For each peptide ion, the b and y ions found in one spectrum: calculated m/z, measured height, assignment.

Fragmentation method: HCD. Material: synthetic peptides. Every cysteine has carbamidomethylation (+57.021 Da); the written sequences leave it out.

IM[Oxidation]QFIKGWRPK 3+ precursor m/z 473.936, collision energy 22
244.1656; 1 y2
261.1267; 14 b2
322.1874; 6 y5++
386.2348; 10 y6++
389.1853; 2 b3
400.2667; 1 y3
417.7307; 1 b7++
442.7769; 2 y7++
516.3111; 9 y8++
536.2537; 7 b4
580.3404; 70 y9++
586.3460; 2 y4
588.8210; 2 b9++
643.3674; 18 y5
649.3378; 6 b5
653.8581; 100 y10++
771.4624; 3 y6

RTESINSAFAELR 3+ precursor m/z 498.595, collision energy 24
175.1190; 3 y1
288.2030; 12 y2
294.1610; 3 b5++
318.1792; 19 y5++
351.1825; 6 b6++
353.6978; 2 y6++
387.1987; 3 b3
394.6985; 21 b7++
397.2138; 2 y7++
417.2456; 17 y3
430.2170; 3 b8++
474.2307; 19 b4
488.2827; 56 y4
503.7513; 2 b9++
587.3148; 31 b5
635.3511; 100 y5
701.3577; 22 b6
706.3882; 17 y6
788.3897; 15 b7
793.4203; 16 y7
859.4268; 25 b8
907.4632; 6 y8
1006.4952; 1 b9

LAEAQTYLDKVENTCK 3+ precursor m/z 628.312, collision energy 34
147.1128; 19 y1
185.1284; 100 b2
307.1435; 43 y2
314.1711; 20 b3
385.2082; 5 b4
408.1911; 20 y3
439.7237; 8 y7++
497.2371; 9 y8++
522.2341; 32 y4
553.7792; 13 y9++
635.3108; 21 y10++
651.2767; 42 y5
685.8347; 31 y11++
749.8640; 12 y12++
750.3451; 44 y6
777.3777; 6 b7
785.3825; 31 y13++
849.9038; 29 y14++
878.4400; 27 y7
885.4224; 22 y15++
993.4670; 40 y8
1106.5510; 36 y9
1269.6144; 22 y10
1370.6620; 24 y11
1498.7206; 2 y12

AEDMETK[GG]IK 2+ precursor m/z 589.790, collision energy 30
147.1128; 16 y1
201.0870; 50 b2
260.1969; 9 y2
316.1139; 51 b3
432.2364; 5 y6++
447.1544; 2 b4
489.7499; 6 y7++
502.3347; 12 y3
554.2712; 2 y8++
576.1970; 3 b5
603.3824; 45 y4
677.2447; 2 b6
732.4250; 52 y5
863.4655; 34 y6
978.4924; 100 y7
1032.4667; 4 b8
1107.5350; 3 y8

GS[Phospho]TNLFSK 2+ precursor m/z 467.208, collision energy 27
147.1128; 50 y1
225.0271; 5 b2
234.1448; 94 y2
381.2133; 81 y3
440.1177; 2 b4
494.2973; 53 y4
608.3402; 100 y5
709.3879; 22 y6

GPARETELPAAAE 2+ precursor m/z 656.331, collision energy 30
148.0604; 46 y1
155.0815; 2 b2
219.0975; 48 y2
226.1186; 3 b3
290.1347; 13 y3
361.1718; 2 y4
382.2197; 2 b4
427.7220; 11 b8++
458.2245; 51 y5
476.2484; 34 b9++
511.7669; 50 b10++
547.2855; 51 b11++
571.3086; 6 y6
582.8040; 12 b12++
612.3100; 4 b6
741.3526; 31 b7
854.4366; 100 b8
1022.5266; 27 b10
1093.5636; 35 b11
1164.6007; 6 b12

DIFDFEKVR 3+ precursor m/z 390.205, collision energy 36
175.1190; 57 y1
229.1183; 5 b2
274.1874; 32 y2
339.7003; 35 y5++
397.2138; 22 y6++
402.2823; 92 y3
470.7480; 8 y7++
531.3250; 95 y4
678.3933; 100 y5
793.4203; 78 y6

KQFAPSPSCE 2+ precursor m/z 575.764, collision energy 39
148.0604; 29 y1
257.1608; 13 b2
286.6632; 1 b5++
308.0911; 100 y2
395.1231; 19 y3
404.2292; 15 b3
475.2664; 40 b4
492.1759; 64 y4
572.3191; 3 b5
579.2079; 9 y5
659.3511; 34 b6
676.2607; 10 y6
747.2978; 3 y7
843.4359; 6 b8